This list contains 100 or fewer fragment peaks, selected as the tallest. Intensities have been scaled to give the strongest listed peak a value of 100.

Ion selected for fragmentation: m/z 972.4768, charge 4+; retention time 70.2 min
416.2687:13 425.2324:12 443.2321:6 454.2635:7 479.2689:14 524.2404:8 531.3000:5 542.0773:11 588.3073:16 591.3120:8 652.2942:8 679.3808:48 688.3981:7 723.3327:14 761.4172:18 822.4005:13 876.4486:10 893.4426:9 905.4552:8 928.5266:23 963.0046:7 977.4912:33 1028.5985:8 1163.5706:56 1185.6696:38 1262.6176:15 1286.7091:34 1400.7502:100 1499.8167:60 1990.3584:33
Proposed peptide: unassigned
Some peaks fit a peptide that may have been co-isolated: EVTIVNTGTVLQVGDGIAR, charge 2, m/z 971.54; its peaks: y6 at 588.3073 | y9 at 928.5266 | y13 at 1286.7091 | y14 at 1400.7502 | y15 at 1499.8167

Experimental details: The sample derives from Arabidopsis thaliana. The sample: strain: Col-0; time: 2.5 weeks growth; medium: soil, 16 hour photoperiod. The enzyme used for digestion was trypsin. Spectrometer: Q Exactive.